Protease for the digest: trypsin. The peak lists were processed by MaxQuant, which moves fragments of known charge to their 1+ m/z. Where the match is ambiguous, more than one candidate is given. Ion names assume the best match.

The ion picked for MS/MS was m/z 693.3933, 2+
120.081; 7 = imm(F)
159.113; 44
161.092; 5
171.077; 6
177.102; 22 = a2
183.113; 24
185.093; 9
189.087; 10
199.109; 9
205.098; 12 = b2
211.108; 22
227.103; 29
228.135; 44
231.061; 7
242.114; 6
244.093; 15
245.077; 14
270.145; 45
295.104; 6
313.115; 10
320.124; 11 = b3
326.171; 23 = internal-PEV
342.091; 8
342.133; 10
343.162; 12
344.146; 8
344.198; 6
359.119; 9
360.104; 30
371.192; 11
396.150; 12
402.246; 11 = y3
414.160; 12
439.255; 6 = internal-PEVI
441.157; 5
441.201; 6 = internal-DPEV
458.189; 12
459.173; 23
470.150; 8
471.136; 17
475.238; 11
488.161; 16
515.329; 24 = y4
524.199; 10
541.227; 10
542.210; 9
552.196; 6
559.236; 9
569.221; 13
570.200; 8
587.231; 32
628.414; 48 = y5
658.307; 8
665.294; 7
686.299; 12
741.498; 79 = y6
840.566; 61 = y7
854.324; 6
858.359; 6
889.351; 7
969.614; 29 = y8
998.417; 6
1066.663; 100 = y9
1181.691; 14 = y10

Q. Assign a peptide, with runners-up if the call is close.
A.
1. GFDPEVILLNLR, high, 99%